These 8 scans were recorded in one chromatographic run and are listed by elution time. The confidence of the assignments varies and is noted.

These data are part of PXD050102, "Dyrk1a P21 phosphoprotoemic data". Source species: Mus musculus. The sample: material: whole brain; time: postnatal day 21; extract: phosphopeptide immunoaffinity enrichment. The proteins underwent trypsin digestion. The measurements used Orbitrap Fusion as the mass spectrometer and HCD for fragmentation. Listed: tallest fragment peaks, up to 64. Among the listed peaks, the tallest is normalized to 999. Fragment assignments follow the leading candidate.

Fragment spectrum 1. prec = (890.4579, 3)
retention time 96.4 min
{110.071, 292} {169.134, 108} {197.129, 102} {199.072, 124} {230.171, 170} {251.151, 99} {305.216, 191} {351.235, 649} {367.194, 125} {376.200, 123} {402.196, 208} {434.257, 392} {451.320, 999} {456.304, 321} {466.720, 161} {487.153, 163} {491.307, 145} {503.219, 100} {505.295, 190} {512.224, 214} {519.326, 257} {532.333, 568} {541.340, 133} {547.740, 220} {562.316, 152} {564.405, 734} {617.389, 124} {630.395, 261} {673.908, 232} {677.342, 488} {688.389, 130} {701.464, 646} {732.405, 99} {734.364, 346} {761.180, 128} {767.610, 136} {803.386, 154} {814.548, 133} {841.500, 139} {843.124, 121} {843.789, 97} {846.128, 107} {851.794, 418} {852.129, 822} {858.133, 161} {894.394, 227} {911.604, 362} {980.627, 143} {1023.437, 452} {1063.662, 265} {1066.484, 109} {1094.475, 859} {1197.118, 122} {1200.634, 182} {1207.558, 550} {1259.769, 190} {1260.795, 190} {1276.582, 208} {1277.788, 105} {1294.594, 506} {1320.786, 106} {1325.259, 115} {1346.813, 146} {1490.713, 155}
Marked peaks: y1 at 451.320, y2 at 564.405, y3 at 701.464, y3^2+ at 351.235, y4 at 814.548, y5 at 911.604, y5^2+ at 456.304, y9^2+ at 688.389, b1 at 434.257, b2 at 505.295, b3 at 562.316, b4 at 677.342, b5 at 734.364, b6 at 894.394, b7 at 1023.437, b8 at 1094.475, b9 at 1207.558, b10 at 1294.594, b12 at 1490.713, y6-H2O at 980.627, y6-NH3^2+ at 491.307, y7-H3PO4^2+ at 541.340, y9-H3PO4 at 1277.788, b10-H2O at 1276.582, a8 at 1066.484, internal PV-CO at 169.134, internal PV at 197.129, internal LH at 251.151, imm H at 110.071, tag ion at 305.216
Peptide call: [TMTpro]-EAGN[Deamidated]GC[Carbamidomethyl]EAISPVT[Phospho]SPLHLK[TMTpro]
Reliability: good, 90%
Molecular formula: C100[13C]14H188N25[15N]4O39PS
Precursor mass error: +3.4 ppm
Matched intensity: 60%

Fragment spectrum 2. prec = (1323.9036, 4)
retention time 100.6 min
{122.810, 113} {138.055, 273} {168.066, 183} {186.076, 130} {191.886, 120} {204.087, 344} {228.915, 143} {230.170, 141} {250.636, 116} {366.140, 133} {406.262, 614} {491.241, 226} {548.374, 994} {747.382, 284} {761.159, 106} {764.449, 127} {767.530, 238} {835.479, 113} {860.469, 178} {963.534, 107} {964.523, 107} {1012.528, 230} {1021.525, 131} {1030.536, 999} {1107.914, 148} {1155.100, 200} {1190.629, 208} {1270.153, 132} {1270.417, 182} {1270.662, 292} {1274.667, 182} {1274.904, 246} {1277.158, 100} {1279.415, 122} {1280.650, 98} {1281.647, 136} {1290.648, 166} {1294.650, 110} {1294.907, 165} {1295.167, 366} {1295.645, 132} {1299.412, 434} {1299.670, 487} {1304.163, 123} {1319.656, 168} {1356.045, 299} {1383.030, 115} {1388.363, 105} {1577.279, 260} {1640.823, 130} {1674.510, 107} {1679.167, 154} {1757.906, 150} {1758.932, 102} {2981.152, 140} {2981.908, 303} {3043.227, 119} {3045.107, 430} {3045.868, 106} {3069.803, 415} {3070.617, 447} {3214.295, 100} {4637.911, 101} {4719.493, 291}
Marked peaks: y2 at 548.374, y4 at 764.449, y5 at 835.479, y6 at 964.523, y8 at 1190.629, y9 at 1319.656, y29^3+ at 1280.650, y32^3+ at 1388.363, b1 at 406.262, b4 at 747.382, b5 at 860.469, b13^2+ at 1021.525, b7-H3PO4 at 1030.536, b13-H2O^2+ at 1012.528
Peptide call: [TMTpro]-TPEDIST[Phospho]PPEGTK[TMTpro]PC[Carbamidomethyl]LQTPVTSERGS[Phospho]PIVQEPEEASEPK[TMTpro] as its M+2 isotope
Reliability: speculative, 25%
Next best: [TMTpro]-TPEDIS[Phospho]TPPEGTK[TMTpro]PC[Carbamidomethyl]LQTPVTSERGS[Phospho]PIVQEPEEASEPK[TMTpro] as its M+2 isotope (speculative, 15%); [TMTpro]-TPEDIST[Phospho]PPEGTK[TMTpro]PC[Carbamidomethyl]LQT[Phospho]PVTSERGSPIVQEPEEASEPK[TMTpro] as its M+2 isotope (speculative, 15%); [TMTpro]-TPEDIS[Phospho]TPPEGTK[TMTpro]PC[Carbamidomethyl]LQT[Phospho]PVTSERGSPIVQEPEEASEPK[TMTpro] as its M+2 isotope (speculative, 10%); other (speculative, 35%)

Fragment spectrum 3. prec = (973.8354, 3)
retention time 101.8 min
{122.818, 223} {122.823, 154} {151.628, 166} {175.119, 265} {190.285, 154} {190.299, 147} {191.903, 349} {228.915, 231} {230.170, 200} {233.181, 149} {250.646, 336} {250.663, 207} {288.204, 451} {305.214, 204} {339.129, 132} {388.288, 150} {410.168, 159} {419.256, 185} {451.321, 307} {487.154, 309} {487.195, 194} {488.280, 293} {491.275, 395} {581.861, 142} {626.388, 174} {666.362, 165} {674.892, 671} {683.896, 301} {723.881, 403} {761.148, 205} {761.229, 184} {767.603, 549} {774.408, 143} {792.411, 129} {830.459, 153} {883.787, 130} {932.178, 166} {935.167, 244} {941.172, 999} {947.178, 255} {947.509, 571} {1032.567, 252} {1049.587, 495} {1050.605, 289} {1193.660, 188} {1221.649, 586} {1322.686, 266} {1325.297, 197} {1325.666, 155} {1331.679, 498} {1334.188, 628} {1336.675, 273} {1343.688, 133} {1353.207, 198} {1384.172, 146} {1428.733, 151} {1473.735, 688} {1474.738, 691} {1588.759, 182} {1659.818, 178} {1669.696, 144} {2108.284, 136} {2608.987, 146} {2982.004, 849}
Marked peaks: y1 at 175.119, y2 at 288.204, y9 at 1049.587, y11 at 1221.649, y12 at 1336.675, y13 at 1473.735, y14 at 1588.759, y15 at 1659.818, b1 at 419.256, b6^2+ at 666.362, b7^2+ at 723.881, b8^2+ at 792.411, y4-H2O^2+ at 250.646, y9-NH3 at 1032.567, b2-H3PO4 at 488.280, b5-H3PO4^2+ at 581.861, b7-H2O at 1428.733, b7-H3PO4^2+ at 674.892, p-H3PO4^3+ at 941.172, tag ion at 305.214, y13 isotope at 1474.738
Peptide call: [TMTpro]-NS[Phospho]LK[TMTpro]EAN[Deamidated]HDGDFGITLTELR
Reliability: good, 90%
Molecular formula: C111[13C]14H202N29[15N]4O44P
Precursor mass error: +5.9 ppm
Matched intensity: 42%

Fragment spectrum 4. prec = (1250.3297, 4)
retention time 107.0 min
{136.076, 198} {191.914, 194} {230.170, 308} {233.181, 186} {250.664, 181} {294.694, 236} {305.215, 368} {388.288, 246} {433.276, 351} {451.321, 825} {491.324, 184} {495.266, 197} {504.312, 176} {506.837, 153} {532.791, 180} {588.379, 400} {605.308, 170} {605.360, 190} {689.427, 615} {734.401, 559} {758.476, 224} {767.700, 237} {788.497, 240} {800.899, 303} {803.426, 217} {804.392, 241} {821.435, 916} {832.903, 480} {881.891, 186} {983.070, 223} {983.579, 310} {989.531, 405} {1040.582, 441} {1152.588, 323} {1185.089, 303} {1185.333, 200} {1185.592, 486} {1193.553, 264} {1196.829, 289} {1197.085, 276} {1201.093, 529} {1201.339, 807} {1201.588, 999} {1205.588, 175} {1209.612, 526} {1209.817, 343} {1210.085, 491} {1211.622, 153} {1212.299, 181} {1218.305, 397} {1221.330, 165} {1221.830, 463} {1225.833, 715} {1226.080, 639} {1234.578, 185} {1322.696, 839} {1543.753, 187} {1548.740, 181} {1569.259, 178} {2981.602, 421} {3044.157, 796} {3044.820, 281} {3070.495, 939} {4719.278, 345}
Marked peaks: y1 at 451.321, y2 at 588.379, y2^2+ at 294.694, y3 at 689.427, y4 at 788.497, y6^2+ at 532.791, y12^2+ at 881.891, b1 at 433.276, b2 at 504.312, b3 at 605.360, b4 at 734.401, b5 at 821.435, b7 at 989.531, b8 at 1152.588, b9 at 1209.612, b10 at 1322.696, b13^2+ at 983.070, b14^2+ at 1040.582, y12-H3PO4^2+ at 832.903, b5-H2O at 803.426, internal PLK[TMTpro]D at 758.476, imm Y at 136.076, tag ion at 305.215, b13^2+ isotope at 983.579
Peptide call: [TMTpro]-QATESPAYGIPLK[TMTpro]DGS[Phospho]EQTDEEAEGPFS[Phospho]DDEM[Oxidation]VTHK[TMTpro] as its M+1 isotope
Reliability: tentative, 55%
Next best: [TMTpro]-QATESPAYGIPLK[TMTpro]DGSEQT[Phospho]DEEAEGPFS[Phospho]DDEM[Oxidation]VTHK[TMTpro] as its M+1 isotope (speculative, 35%)

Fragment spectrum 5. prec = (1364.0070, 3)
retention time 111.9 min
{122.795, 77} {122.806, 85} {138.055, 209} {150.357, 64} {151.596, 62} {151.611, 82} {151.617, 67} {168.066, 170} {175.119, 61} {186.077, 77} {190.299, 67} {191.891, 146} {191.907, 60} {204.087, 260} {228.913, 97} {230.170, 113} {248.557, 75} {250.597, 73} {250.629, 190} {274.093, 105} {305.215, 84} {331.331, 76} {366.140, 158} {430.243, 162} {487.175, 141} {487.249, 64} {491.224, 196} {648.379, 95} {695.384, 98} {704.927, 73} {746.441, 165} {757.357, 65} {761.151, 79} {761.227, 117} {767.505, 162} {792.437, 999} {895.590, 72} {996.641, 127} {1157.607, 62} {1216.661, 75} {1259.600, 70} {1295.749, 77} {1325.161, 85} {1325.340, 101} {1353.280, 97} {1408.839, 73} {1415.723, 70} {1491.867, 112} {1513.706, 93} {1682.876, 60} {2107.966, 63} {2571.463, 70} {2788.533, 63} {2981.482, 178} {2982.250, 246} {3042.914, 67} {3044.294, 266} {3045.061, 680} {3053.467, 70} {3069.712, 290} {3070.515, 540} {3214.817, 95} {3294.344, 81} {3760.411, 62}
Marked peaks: y1 at 175.119, y4 at 430.243, y7 at 695.384, y8 at 792.437, y15 at 1513.706, y15^2+ at 757.357, b3 at 895.590, b4 at 996.641, b7 at 1295.749, b7^2+ at 648.379, b8 at 1408.839, b8^2+ at 704.927, y15-H3PO4 at 1415.723, b9-H3PO4 at 1491.867, b9-H3PO4^2+ at 746.441, tag ion at 305.215
Peptide call: [TMTpro]-K[TMTpro]GTTPSDLT[Phospho]PDDSPLQSFPAS[Phospho]PTSTPPPAPASR as its M+1 isotope
Reliability: speculative, 35%
Next best: [TMTpro]-K[TMTpro]GTTPSDLT[Phospho]PDDSPLQSFPASPTST[Phospho]PPPAPASR as its M+1 isotope (speculative, 30%); [TMTpro]-K[TMTpro]GTTPSDLT[Phospho]PDDSPLQSFPASPT[Phospho]STPPPAPASR as its M+1 isotope (speculative, 10%); [TMTpro]-K[TMTpro]GTTPSDLT[Phospho]PDDSPLQSFPASPTS[Phospho]TPPPAPASR as its M+1 isotope (speculative, 10%); other (speculative, 15%)

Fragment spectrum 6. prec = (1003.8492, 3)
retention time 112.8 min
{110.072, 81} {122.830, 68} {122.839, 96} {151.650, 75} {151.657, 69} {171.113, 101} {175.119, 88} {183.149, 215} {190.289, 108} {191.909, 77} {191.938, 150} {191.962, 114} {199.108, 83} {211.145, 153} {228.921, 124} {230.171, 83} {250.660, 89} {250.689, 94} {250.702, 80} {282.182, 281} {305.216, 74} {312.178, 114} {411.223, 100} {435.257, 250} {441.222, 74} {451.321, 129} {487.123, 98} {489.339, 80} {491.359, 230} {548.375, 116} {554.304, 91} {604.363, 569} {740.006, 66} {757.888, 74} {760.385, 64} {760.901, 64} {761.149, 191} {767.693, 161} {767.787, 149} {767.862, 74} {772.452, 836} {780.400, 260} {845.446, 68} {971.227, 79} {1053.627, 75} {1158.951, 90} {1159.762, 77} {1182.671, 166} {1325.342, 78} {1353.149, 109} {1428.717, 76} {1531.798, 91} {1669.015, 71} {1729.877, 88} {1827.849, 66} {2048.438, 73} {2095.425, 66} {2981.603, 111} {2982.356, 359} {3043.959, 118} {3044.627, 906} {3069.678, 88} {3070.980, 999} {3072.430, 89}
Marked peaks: y1 at 175.119, y2 at 312.178, y3 at 441.222, y4 at 554.304, y6 at 780.400, y16 at 1827.849, b2 at 489.339, b3 at 604.363, b5 at 772.452, b8 at 1053.627, y14-H3PO4 at 1531.798, y16-H3PO4 at 1729.877, internal APL at 282.182, imm H at 110.072, tag ion at 305.216
Peptide call: [TMTpro]-ALDPAPLAQPTPLGSVQTS[Phospho]PELEHR as its M+1 isotope
Reliability: tentative, 55%
Next best: [TMTpro]-ALDPAPLAQ[Deamidated]PT[Phospho]PLGSVQTSPELEHR (speculative, 20%); [TMTpro]-ALDPAPLAQPTPLGSVQT[Phospho]SPELEHR as its M+1 isotope (speculative, 5%); [TMTpro]-ALDPAPLAQPTPLGS[Phospho]VQTSPELEHR as its M+1 isotope (speculative, 5%)

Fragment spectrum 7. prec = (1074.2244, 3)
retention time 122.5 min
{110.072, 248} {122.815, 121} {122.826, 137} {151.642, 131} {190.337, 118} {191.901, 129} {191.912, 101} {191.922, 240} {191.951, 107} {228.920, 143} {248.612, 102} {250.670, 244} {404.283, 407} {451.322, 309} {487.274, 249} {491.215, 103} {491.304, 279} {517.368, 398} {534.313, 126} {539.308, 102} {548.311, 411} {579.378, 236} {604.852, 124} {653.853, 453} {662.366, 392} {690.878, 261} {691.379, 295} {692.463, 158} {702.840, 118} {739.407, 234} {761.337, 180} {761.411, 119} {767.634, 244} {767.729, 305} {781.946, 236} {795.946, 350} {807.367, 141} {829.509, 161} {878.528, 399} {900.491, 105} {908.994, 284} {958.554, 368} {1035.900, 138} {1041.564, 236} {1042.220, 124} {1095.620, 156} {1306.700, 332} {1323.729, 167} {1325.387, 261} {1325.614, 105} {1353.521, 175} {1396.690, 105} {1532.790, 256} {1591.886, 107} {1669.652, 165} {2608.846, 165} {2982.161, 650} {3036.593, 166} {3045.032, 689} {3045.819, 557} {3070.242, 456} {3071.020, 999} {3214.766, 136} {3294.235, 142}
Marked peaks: y1 at 451.322, y2 at 579.378, y3 at 692.463, y5 at 878.528, y9^2+ at 702.840, b1 at 404.283, b2 at 517.368, b5 at 829.509, b6 at 958.554, b7 at 1095.620, b7^2+ at 548.311, b8^2+ at 604.852, b9 at 1323.729, b9^2+ at 662.366, b10^2+ at 690.878, b11^2+ at 739.407, b12^2+ at 795.946, b14^2+ at 908.994, y11-H3PO4 at 1532.790, b7-H2O^2+ at 539.308, b9-NH3 at 1306.700, b9-NH3^2+ at 653.853, p-H3PO4^3+ at 1041.564, imm H at 110.072, b10^2+ isotope at 691.379
Peptide call: [TMTpro]-VIPSQEHLDGPLPEPFS[Phospho]N[Deamidated]GEIQK[TMTpro]
Reliability: good, 90%
Molecular formula: C129[13C]14H225N30[15N]4O47P
Precursor mass error: +5.1 ppm
Matched intensity: 44%

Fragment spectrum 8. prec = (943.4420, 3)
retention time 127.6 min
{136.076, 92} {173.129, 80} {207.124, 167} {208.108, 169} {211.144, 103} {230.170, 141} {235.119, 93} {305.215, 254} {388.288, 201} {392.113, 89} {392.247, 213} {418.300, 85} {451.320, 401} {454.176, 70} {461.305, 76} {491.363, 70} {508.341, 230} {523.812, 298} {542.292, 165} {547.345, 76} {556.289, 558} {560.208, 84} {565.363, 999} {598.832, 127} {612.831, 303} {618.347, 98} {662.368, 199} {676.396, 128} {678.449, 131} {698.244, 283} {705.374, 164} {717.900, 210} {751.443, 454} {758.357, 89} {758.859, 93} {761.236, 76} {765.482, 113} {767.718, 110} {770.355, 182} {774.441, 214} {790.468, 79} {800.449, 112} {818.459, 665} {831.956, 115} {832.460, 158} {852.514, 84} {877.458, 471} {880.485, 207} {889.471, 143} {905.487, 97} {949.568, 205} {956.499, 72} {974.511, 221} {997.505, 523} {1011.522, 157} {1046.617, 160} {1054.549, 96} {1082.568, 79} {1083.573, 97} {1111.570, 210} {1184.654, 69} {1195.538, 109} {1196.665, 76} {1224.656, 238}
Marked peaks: y1 at 451.320, y2 at 508.341, y3 at 565.363, y4 at 751.443, y5 at 880.485, y6 at 1011.522, y7 at 1082.568, b1 at 392.247, b3 at 618.347, b4 at 705.374, b5 at 818.459, b6 at 905.487, b5-H2O at 800.449, b7-H3PO4 at 974.511, a2 at 461.305, a5 at 790.468, internal M[Oxidation]ED at 392.113, tag ion at 305.215, y7 isotope at 1083.573
Peptide call: [TMTpro]-SPESLSS[Phospho]PAM[Oxidation]EDLAMEWGGK[TMTpro] as its M+2 isotope
Reliability: firm, 98%
Molecular formula: C106[13C]14H191N24[15N]4O43PS2
Matched intensity: 39%